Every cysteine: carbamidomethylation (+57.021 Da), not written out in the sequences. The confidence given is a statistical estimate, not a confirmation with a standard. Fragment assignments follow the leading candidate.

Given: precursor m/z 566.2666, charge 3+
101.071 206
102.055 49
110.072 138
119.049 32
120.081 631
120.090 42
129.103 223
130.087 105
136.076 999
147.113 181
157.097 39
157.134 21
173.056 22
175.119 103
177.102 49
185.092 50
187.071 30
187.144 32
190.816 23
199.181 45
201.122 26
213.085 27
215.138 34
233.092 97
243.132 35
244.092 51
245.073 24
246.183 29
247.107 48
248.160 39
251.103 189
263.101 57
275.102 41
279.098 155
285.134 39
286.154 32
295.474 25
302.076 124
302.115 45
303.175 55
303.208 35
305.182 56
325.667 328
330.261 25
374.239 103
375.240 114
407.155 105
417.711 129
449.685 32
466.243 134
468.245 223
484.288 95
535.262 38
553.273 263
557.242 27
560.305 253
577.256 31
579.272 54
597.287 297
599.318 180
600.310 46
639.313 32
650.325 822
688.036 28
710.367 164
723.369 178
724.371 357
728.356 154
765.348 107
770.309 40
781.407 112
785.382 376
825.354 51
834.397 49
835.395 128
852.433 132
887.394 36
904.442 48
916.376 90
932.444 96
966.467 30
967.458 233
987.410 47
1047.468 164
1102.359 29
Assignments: 102.055 [a1], 120.081 [F immonium], 136.076 [Y immonium], 157.097 [internal-PS-CO], 175.119 [y1], 185.092 [internal-PS], 187.071 [internal-EG], 213.085 [internal-DP], 233.092 [internal-SY-H2O], 251.103 [internal-SY], 263.101 [internal-FD], 286.154 [b2], 303.175 [y3], 325.667 [y6^2], 466.243 [y4], 484.288 [b4], 535.262 [y5-H2O], 553.273 [y5], 599.318 [b5], 650.325 [y6], 728.356 [b6], 765.348 [y7], 785.382 [b7], 932.444 [b8], 1047.468 [b9]
Best match: ERVVDEGFDPSYGAR [0.99]
Mods: none; Elemental formula: C73H109N21O26; Calculated mass: 1695.7853 Da; Intensity explained: 50%; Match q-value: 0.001; Observed mass: 1695.778 Da; Order taken from the database: E1-R2, G13-A14

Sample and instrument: organism=Arabidopsis thaliana. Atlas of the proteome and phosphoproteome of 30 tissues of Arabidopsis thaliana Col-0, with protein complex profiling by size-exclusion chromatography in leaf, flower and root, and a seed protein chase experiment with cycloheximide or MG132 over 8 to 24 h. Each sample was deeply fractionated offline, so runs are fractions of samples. Experimental condition: strain: Columbia-0; genotype: wild type. The proteins had been digested by trypsin. Which instrument and fragmentation? Q Exactive HF and HCD.